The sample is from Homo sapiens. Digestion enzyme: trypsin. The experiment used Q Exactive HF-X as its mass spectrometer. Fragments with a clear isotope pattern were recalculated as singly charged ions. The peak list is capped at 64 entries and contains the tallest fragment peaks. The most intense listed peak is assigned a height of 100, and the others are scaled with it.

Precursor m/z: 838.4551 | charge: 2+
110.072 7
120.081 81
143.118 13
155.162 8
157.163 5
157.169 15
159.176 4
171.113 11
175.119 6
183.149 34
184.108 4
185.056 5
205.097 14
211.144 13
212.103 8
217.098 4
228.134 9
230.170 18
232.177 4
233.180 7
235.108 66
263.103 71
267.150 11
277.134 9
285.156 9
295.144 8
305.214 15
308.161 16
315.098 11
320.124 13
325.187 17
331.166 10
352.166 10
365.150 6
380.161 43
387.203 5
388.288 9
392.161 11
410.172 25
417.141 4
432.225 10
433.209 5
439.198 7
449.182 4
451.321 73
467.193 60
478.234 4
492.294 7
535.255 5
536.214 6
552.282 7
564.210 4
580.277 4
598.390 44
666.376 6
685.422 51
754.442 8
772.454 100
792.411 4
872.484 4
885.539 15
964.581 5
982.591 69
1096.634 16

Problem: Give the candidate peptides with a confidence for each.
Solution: DFFGINPISSFK[TMTpro]
Est. probability: 99%

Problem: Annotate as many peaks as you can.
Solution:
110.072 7 unassigned
120.081 81 Imm-F
143.118 13 GI-CO internal
155.162 8 unassigned
157.163 5 unassigned
157.169 15 unassigned
159.176 4 unassigned
171.113 11 GI internal
175.119 6 unassigned
183.149 34 PI-CO internal
184.108 4 NP-CO internal
185.056 5 unassigned
205.097 14 FG internal
211.144 13 PI internal
212.103 8 NP internal
217.098 4 unassigned
228.134 9 IN internal
230.170 18 unassigned
232.177 4 unassigned
233.180 7 unassigned
235.108 66 a2
263.103 71 b2
267.150 11 FF-CO internal
277.134 9 unassigned
285.156 9 GIN internal
295.144 8 FF internal
305.214 15 whole tag
308.161 16 unassigned
315.098 11 unassigned
320.124 13 unassigned
325.187 17 INP internal
331.166 10 unassigned
352.166 10 FFG internal
365.150 6 unassigned
380.161 43 unassigned
387.203 5 unassigned
388.288 9 unassigned
392.161 11 b3-H2O
410.172 25 b3
417.141 4 unassigned
432.225 10 FGIN internal
433.209 5 unassigned
439.198 7 a4
449.182 4 b4-H2O
451.321 73 y1
467.193 60 b4
478.234 4 unassigned
492.294 7 unassigned
535.255 5 unassigned
536.214 6 unassigned
552.282 7 a5
564.210 4 unassigned
580.277 4 b5
598.390 44 y2
666.376 6 unassigned
685.422 51 y3
754.442 8 y4-H2O
772.454 100 y4
792.411 4 unassigned
872.484 4 unassigned
885.539 15 y5
964.581 5 y6-H2O
982.591 69 y6
1096.634 16 y7

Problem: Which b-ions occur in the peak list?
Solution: b2, b3, b4 and b5.

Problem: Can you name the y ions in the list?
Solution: y1, y2, y3, y4, y5, y6 and y7.

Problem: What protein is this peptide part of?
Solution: Sarcalumenin (SRL, Q86TD4), residues 403 to 414.

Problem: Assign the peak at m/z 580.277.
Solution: m/z 580.277 is b5: the first 5 residues (DFFGI), charge 1+.